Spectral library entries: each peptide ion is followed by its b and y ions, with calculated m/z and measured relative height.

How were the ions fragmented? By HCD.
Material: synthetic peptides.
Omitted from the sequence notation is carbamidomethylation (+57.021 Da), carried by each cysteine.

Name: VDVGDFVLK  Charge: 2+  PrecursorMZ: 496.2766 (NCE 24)
147.113 8 y1
215.103 79 b2
260.197 8 y2
314.171 9 b3
359.265 3 y3
389.229 19 y7^2+
506.334 7 y4
621.361 7 y5
633.288 2 b6
678.382 75 y6
777.451 100 y7
892.477 70 y8

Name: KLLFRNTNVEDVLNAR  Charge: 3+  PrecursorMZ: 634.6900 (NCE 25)
175.119 4 y1
242.186 14 b2
246.156 3 y2
355.270 6 b3
360.199 10 y3
408.714 2 y7^2+
437.269 3 b7^2+
458.248 1 y8^2+
473.283 22 y4
494.290 18 b8^2+
543.825 43 b9^2+
572.352 21 y5
608.346 37 b10^2+
665.859 29 b11^2+
687.378 38 y6
700.866 7 y12^2+
715.394 12 b12^2+
771.936 5 b13^2+
774.400 27 y13^2+
816.421 35 y7
828.957 2 b14^2+
830.942 100 y14^2+
887.484 84 y15^2+
915.489 10 y8
987.573 3 b8
1029.532 2 y9
1086.642 2 b9

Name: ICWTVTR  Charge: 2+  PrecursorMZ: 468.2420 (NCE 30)
175.119 7 y1
274.122 23 b2
276.167 4 y2
331.685 1 y5^2+
375.235 7 y3
411.700 10 y6^2+
460.201 1 b3
476.283 31 y4
662.362 100 y5
822.393 43 y6

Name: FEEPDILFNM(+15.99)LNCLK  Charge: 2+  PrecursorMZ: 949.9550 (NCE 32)
147.113 11 y1
260.197 11 y2
277.118 100 b2
406.161 34 b3
420.228 23 y3
454.720 1 y7^2+
528.254 2 y8^2+
534.270 31 y4
618.241 6 b5
647.354 26 y5
731.325 13 b6
747.378 30 y12^2+
794.390 17 y6
908.433 58 y7
1055.501 94 y8
1168.585 78 y9
1281.669 15 y10
1396.696 12 y11
1493.749 43 y12
1622.792 2 y13